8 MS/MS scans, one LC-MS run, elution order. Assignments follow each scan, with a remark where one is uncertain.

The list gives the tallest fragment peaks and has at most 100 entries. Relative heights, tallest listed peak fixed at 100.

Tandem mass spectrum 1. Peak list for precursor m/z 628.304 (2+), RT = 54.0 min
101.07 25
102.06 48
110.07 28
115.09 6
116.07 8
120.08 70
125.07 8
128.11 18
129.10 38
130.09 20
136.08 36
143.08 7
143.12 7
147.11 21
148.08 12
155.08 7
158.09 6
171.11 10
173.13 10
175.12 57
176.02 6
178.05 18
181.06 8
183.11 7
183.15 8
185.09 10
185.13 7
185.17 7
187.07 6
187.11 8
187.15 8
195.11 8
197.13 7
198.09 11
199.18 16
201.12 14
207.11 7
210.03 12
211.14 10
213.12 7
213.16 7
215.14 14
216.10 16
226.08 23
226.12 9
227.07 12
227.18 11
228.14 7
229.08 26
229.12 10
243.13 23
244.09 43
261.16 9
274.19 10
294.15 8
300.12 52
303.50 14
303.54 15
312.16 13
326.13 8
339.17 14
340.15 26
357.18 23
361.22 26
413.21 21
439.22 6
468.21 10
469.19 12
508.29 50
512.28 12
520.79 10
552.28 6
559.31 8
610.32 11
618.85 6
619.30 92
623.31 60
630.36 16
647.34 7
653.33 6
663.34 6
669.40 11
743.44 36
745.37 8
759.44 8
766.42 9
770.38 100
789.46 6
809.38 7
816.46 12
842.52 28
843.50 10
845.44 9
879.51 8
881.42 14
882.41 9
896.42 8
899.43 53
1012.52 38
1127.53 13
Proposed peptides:
* QN[+0.9840]LEFDFSVR (95%)
Chemical formula: C56H82N14O19 | Observed mass: 1254.593 Da | Order not fixed by the main ion series: none
Peak labels: y1 = 175.12, y2 = 274.19, y3 = 361.22, y4 = 508.29, y5 = 623.31, y5++ = 312.16, y6 = 770.38, y7 = 899.43, y8 = 1012.52, y9 = 1127.53, b2 = 244.09, b3 = 357.18, y1-NH3 = 158.09, y7-H2O = 881.42, y7-NH3 = 882.41, b2-H2O = 226.08, b2-NH3 = 227.07, b3-H2O = 339.17, b3-NH3 = 340.15, b4-H2O = 468.21, b4-NH3 = 469.19, a1 = 101.07, a2 = 216.10, prec-H2O++ = 619.30, int SV = 187.11, int N[+0.9840]L-CO = 201.12, int LE-CO = 215.14, int N[+0.9840]L = 229.12, int LE = 243.13, Imm-E = 102.06, Imm-F = 120.08

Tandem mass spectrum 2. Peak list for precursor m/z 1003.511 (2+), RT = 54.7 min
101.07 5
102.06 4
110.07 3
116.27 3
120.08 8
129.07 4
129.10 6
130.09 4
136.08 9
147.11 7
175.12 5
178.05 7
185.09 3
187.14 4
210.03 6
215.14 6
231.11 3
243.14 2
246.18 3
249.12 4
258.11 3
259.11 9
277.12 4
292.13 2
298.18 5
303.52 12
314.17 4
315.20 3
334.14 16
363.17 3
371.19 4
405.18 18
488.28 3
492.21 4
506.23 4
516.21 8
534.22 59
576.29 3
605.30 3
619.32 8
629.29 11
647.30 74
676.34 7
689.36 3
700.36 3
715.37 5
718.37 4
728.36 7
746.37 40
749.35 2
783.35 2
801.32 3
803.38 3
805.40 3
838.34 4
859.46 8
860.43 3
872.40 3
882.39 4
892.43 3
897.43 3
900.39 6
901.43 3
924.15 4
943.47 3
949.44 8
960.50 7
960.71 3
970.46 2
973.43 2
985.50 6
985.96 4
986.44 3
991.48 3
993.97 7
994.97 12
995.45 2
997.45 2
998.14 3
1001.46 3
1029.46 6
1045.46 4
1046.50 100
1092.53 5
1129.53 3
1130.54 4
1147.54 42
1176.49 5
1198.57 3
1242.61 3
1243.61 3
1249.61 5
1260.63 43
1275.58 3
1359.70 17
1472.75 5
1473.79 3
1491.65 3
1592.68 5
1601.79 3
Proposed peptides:
* [+42.0106]-AYGAELVLTPGSEGMNGAVK (90%)
Chemical formula: C87H140N22O30S | Observed mass: 2005.007 Da | Order not fixed by the main ion series: A1-Y2, N16-A18
Peak labels: y1 = 147.11, y2 = 246.18, y5 = 488.28, y6 = 619.32, y7 = 676.34, y8 = 805.40, y9 = 892.43, y10 = 949.44, y11 = 1046.50, y12 = 1147.54, y13 = 1260.63, y14 = 1359.70, b2 = 277.12, b3 = 334.14, b4 = 405.18, b5 = 534.22, b6 = 647.30, b7 = 746.37, b8 = 859.46, b9 = 960.50, y1-H2O = 129.10, y1-NH3 = 130.09, y11-NH3 = 1029.46, y12-H2O = 1129.53, y13-H2O = 1242.61, y13-NH3 = 1243.61, b2-H2O = 259.11, b5-H2O = 516.21, b6-H2O = 629.29, b7-H2O = 728.36, a2 = 249.12, a5 = 506.23, a7 = 718.37, int GA-CO = 101.07, int GA = 129.07, int LT-CO = 187.14, int LT = 215.14, int EL = 243.14, int GAE = 258.11, int YGA = 292.13, int AEL = 314.17, int GAEL = 371.19, Imm-E = 102.06, Imm-Y = 136.08, y12-H2O M+1 = 1130.54

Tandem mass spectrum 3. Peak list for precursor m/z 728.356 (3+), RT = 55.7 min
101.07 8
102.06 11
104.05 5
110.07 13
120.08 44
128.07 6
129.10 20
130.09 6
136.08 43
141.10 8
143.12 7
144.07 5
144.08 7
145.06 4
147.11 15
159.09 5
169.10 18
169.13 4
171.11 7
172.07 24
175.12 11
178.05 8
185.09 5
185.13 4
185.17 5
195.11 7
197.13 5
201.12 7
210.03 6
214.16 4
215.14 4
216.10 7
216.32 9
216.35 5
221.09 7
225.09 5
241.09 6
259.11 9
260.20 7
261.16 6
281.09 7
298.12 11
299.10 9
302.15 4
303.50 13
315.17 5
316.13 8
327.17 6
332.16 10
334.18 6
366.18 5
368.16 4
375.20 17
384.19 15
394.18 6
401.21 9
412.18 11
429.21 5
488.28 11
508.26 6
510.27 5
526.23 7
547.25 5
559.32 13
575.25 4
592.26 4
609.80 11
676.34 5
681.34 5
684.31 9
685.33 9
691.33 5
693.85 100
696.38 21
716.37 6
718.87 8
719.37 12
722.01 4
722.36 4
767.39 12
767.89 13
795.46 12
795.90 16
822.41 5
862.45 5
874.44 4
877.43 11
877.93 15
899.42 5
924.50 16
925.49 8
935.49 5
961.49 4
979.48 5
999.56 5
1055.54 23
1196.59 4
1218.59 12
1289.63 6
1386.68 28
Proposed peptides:
* NGSGLYGFPAYMEVHALGGNK with an M+1 precursor (99%)
Chemical formula: C98H144N26O29S | Observed mass: 2182.046 Da (M+1 peak) | Order not fixed by the main ion series: N1-G2
Peak labels: y1 = 147.11, y2 = 261.16, y4 = 375.20, y5 = 488.28, y6 = 559.32, y7 = 696.38, y8 = 795.46, y9 = 924.50, y10 = 1055.54, y11 = 1218.59, y11++ = 609.80, y12 = 1289.63, y13 = 1386.68, y13++ = 693.85, y14++ = 767.39, y15++ = 795.90, y16++ = 877.43, b2 = 172.07, b3 = 259.11, b4 = 316.13, b5 = 429.21, y1-H2O = 129.10, y1-NH3 = 130.09, y13-NH3++ = 685.33, b3-H2O = 241.09, b4-H2O = 298.12, b4-NH3 = 299.10, b5-NH3 = 412.18, b6-NH3 = 575.25, a2 = 144.08, a5 = 401.21, prec-H2O+++ = 722.01, int PA-CO = 141.10, int GL-CO = 143.12, int GS = 145.06, int PA = 169.10, int GL = 171.11, int AL = 185.13, int YG = 221.09, int GFP = 302.15, int GSGL = 315.17, int PAY = 332.16, int GLY = 334.18, int EVH = 366.18, int YGF = 368.16, Imm-E = 102.06, Imm-M = 104.05, Imm-H = 110.07, Imm-F = 120.08, Imm-Y = 136.08, y14++ M+1 = 767.89, y16++ M+1 = 877.93

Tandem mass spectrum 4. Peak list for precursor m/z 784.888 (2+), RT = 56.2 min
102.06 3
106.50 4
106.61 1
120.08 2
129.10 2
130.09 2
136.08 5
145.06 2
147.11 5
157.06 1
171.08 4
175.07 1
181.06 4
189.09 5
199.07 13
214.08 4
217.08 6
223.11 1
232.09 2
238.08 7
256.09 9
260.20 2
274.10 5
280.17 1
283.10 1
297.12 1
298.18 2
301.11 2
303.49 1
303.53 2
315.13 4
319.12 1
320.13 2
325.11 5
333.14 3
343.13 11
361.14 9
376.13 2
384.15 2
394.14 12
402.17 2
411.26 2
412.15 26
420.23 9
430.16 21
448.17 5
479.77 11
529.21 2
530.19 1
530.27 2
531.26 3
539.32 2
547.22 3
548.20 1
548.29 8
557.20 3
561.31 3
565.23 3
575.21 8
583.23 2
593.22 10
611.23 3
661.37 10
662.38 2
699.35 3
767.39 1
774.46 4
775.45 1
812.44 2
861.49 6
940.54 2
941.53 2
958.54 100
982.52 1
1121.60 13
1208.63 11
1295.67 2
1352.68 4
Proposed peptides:
* [+42.0106]-SSGSSYPSLLQC[+57.0215]LK (85%)
Chemical formula: C67H109N17O24S | Observed mass: 1567.761 Da | Order not fixed by the main ion series: S1-S2
Peak labels: y1 = 147.11, y2 = 260.20, y3 = 420.23, y4 = 548.29, y5 = 661.37, y6 = 774.46, y7 = 861.49, y8 = 958.54, y8++ = 479.77, y9 = 1121.60, y9++ = 561.31, y10 = 1208.63, y11 = 1295.67, y12 = 1352.68, b2 = 217.08, b3 = 274.10, b4 = 361.14, b5 = 448.17, b6 = 611.23, y1-H2O = 129.10, y1-NH3 = 130.09, y4-H2O = 530.27, y4-NH3 = 531.26, y8-H2O = 940.54, b2-H2O = 199.07, b3-H2O = 256.09, b4-H2O = 343.13, b5-H2O = 430.16, b6-H2O = 593.22, a1 = 102.06, a2 = 189.09, a4 = 333.14, a6 = 583.23, int SG = 145.06, int SS-H2O = 157.06, int SS = 175.07, int SGS-H2O = 214.08, int SGS = 232.09, int PSL-H2O = 280.17, int PSL = 298.18, int SGSS = 319.12, int PSLL = 411.26, int PSLLQ = 539.32, int PSLLQC[+57.0215] = 699.35, Imm-Y = 136.08

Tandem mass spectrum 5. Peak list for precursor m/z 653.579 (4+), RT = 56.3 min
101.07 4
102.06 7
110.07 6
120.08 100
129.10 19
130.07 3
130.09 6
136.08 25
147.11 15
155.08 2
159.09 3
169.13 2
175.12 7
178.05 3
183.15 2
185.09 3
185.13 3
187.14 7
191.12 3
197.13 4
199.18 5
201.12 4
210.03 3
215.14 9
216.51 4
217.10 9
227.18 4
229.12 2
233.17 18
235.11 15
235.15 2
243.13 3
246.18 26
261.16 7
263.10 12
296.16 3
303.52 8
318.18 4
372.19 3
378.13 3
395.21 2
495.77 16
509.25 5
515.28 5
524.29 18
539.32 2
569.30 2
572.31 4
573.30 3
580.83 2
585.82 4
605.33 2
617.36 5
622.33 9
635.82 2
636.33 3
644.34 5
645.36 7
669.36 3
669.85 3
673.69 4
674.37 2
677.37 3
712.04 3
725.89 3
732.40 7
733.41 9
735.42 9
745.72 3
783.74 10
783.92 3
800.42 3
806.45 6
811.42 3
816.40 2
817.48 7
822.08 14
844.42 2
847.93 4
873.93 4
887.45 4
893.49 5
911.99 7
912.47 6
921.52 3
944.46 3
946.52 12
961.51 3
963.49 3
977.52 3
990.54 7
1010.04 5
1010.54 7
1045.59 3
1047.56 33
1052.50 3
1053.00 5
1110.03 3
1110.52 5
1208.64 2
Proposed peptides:
* FDDTNPVKED[+14.0157]VEYVESIKQDVK (35%)
* FDDTNPVKEDVE[+14.0157]YVESIKQDVK (30%)
* FDDTNPVKE[+14.0157]DVEYVESIKQDVK (20%)
Observed mass: 2610.287 Da
Peak labels under the best match: y1 = 147.11, y2 = 246.18, y5 = 617.36, y7 = 817.48, y8 = 946.52, y9 = 1045.59, y10 = 1208.64, y11++ = 669.36, y14++ = 847.93, y15++ = 911.99, y16++ = 961.51, y17++ = 1010.04, y17+++ = 673.69, y20+++ = 783.74, y21+++ = 822.08, b2 = 263.10, b3 = 378.13, y1-H2O = 129.10, y1-NH3 = 130.09, b18-H2O++ = 1053.00, a2 = 235.11, int PV-CO = 169.13, int PV = 197.13, int SI = 201.12, int D[+14.0157]V = 229.12, int KQD = 372.19, Imm-Q = 101.07, Imm-E = 102.06, Imm-F = 120.08, Imm-Y = 136.08, y17++ M+1 = 1010.54

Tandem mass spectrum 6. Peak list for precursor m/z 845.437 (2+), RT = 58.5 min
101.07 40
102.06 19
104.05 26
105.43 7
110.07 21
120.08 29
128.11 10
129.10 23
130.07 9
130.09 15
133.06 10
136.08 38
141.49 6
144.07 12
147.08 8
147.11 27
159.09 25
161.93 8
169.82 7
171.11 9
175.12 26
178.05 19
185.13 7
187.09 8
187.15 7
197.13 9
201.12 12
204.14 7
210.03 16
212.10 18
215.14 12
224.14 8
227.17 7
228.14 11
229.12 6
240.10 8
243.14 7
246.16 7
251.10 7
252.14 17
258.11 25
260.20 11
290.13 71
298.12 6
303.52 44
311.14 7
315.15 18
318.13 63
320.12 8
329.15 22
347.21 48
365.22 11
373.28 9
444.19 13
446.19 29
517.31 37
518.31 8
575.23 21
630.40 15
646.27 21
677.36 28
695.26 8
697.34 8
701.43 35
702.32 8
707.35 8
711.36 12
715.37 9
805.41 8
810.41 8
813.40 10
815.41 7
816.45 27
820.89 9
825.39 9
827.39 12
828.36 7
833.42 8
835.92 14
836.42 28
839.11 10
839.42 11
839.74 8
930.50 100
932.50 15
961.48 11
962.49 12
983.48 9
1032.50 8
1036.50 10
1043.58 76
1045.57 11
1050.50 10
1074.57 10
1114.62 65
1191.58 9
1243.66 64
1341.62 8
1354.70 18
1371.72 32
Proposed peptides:
* MWQQ[+0.9840]AINDALGITAR with an M+1 precursor (90%)
Chemical formula: C73H117N21O23S | Observed mass: 1688.859 Da (M+1 peak) | Order not fixed by the main ion series: M1-W2, G11-I12
Peak labels: y1 = 175.12, y2 = 246.16, y3 = 347.21, y5 = 517.31, y6 = 630.40, y7 = 701.43, y8 = 816.45, y9 = 930.50, y10 = 1043.58, y11 = 1114.62, y12 = 1243.66, y13 = 1371.72, b2 = 318.13, b3 = 446.19, b4 = 575.23, b5 = 646.27, y13-NH3 = 1354.70, y13-H2O++ = 677.36, a2 = 290.13, prec-H2O++ = 835.92, prec-NH3++ = 836.42, int LG = 171.11, int AI = 185.13, int IT-CO = 187.15, int IT-H2O = 197.13, int IT = 215.14, int IN = 228.14, int QQ[+0.9840] = 258.11, int WQ = 315.15, int QQ[+0.9840]A = 329.15, int WQQ[+0.9840] = 444.19, Imm-Q = 101.07, Imm-M = 104.05, Imm-W = 159.09

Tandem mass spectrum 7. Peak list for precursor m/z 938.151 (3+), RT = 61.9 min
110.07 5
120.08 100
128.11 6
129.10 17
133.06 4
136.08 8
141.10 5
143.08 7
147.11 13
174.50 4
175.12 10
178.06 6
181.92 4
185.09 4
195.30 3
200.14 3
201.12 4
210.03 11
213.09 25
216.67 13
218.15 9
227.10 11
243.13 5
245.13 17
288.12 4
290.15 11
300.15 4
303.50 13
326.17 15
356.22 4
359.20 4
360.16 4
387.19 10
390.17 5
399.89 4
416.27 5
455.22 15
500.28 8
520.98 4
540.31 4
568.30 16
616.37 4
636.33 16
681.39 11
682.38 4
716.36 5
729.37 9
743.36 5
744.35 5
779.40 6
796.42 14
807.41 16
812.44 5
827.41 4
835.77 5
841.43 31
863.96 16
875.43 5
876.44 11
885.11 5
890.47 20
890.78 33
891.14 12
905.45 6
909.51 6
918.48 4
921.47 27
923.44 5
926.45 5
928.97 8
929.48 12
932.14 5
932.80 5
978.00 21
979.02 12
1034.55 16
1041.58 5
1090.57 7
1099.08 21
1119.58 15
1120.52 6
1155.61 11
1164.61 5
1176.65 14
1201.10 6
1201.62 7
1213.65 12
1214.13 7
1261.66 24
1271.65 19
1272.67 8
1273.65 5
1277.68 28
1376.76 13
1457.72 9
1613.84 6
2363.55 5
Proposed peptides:
* AAFPDIELIDLGVGEPDEKADDGIIAK with an M+1 precursor (99%)
Chemical formula: C125H199N29O44 | Observed mass: 2811.431 Da (M+1 peak) | Order not fixed by the main ion series: P4-D5, G12-V13, G14-E15, P16-D21, D22-I25
Peak labels: y1 = 147.11, y2 = 218.15, y6 = 616.37, y12 = 1271.65, y12++ = 636.33, y14 = 1457.72, y14++ = 729.37, y16++ = 807.41, y17++ = 863.96, y18++ = 921.47, y19++ = 978.00, y20++ = 1034.55, y21++ = 1099.08, y22++ = 1155.61, y24++ = 1261.66, b2 = 143.08, b3 = 290.15, y1-H2O = 129.10, y2-H2O = 200.14, y2-NH3 = 201.12, y10-H2O = 1041.58, y21-NH3++ = 1090.57, prec-NH3+++ = 932.14, int PDI = 326.17, int IEL = 356.22, int FPD = 360.16, int PDIE = 455.22, int PDIEL = 568.30, int PDIELI = 681.39, Imm-F = 120.08

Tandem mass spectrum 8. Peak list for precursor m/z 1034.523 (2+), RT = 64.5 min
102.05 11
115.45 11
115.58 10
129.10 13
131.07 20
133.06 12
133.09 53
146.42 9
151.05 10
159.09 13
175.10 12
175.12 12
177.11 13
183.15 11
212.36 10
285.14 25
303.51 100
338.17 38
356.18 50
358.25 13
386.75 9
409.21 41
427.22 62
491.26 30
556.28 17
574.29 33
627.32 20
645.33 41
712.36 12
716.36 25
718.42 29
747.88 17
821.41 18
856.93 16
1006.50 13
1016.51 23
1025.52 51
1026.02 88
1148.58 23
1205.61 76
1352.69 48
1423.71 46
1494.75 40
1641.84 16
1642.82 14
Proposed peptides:
* [+42.0106]-ELAAFAAFGSDLDKVTQSR (75%)
Observed mass: 2067.031 Da
Peak labels: y1 = 175.12, y4 = 491.26, y6 = 718.42, y10 = 1148.58, y11 = 1205.61, y12 = 1352.69, y13 = 1423.71, y13++ = 712.36, y14 = 1494.75, y14++ = 747.88, y15 = 1641.84, y15++ = 821.41, y16++ = 856.93, b2 = 285.14, b3 = 356.18, b4 = 427.22, b5 = 574.29, b6 = 645.33, b7 = 716.36, b3-H2O = 338.17, b4-H2O = 409.21, b5-H2O = 556.28, b6-H2O = 627.32, prec-H2O++ = 1025.52, prec-NH3++ = 1026.02, Imm-E = 102.05

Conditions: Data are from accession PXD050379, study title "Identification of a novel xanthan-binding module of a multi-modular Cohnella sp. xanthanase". organism=Cohnella sp. Culture supernatants in LDS buffer, short NuPAGE run, in-gel trypsin digestion; nanoLC C18 110 min gradient on Q Exactive HF-X, positive DDA HCD; MaxQuant LFQ. Sample details: strain: 56 VKM B-36720; genome: JAZDQE000000000; material: culture supernatant (secretome); extract: in-gel tryptic digest. The peptides result from digestion with trypsin. Dissociation method: HCD.